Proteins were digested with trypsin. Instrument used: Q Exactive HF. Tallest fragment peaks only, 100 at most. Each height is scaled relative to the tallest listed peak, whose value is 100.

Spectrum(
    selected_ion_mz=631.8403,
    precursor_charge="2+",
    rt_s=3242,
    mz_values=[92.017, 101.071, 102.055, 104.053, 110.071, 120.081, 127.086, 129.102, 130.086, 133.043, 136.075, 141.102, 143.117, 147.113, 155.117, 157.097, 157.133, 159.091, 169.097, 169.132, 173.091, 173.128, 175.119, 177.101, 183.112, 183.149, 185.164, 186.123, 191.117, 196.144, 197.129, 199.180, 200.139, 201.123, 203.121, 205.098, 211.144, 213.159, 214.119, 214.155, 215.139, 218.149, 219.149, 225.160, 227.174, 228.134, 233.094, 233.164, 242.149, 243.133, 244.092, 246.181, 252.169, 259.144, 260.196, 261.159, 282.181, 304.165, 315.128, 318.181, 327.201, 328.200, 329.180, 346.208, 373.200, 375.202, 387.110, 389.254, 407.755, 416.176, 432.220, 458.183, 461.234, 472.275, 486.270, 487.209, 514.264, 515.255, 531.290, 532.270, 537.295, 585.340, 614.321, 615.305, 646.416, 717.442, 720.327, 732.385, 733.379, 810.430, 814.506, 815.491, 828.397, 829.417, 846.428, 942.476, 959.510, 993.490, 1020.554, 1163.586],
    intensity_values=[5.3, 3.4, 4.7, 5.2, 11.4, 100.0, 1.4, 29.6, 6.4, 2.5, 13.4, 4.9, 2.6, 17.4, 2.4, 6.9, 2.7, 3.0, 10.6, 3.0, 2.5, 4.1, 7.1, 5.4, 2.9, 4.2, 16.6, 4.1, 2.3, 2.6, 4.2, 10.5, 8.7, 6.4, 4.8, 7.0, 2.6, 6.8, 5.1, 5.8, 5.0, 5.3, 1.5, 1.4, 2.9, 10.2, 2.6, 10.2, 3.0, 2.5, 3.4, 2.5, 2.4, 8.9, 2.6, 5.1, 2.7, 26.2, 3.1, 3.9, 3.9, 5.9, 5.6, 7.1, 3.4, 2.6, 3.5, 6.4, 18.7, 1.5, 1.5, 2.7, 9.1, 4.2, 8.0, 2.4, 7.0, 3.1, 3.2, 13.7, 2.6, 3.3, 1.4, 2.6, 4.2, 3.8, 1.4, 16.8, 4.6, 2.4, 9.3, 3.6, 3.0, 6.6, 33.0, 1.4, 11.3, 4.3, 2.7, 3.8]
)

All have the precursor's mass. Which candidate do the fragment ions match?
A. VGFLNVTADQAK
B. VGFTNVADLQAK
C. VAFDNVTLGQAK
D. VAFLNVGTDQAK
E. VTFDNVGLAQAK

VGFLNVTADQAK, choice A.

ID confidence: 0.99
Explained peaks:
101.071 → imm Q
120.081 → imm F
129.102 → a(2)
130.086 → y(1)-NH3
147.113 → y(1)
157.097 → b(2)
173.091 → TA internal
177.101 → GF-CO internal
186.123 → NV-CO internal
200.139 → y(2)-H2O
201.123 → y(2)-NH3
205.098 → GF internal
214.119 → NV internal
218.149 → y(2)
228.134 → LN internal
233.164 → FL-CO internal
244.092 → DQ internal
261.159 → FL internal
304.165 → b(3)
315.128 → ADQ internal
318.181 → GFL internal
327.201 → LNV internal
328.200 → y(3)-H2O
329.180 → y(3)-NH3
346.208 → y(3)
375.202 → FLN internal
416.176 → TADQ internal
432.220 → GFLN internal
461.234 → y(4)
514.264 → b(5)-NH3
531.290 → b(5)
532.270 → y(5)
615.305 → y(6)-H2O
732.385 → y(7)
846.428 → y(8)
942.476 → y(9)-NH3
959.510 → y(9)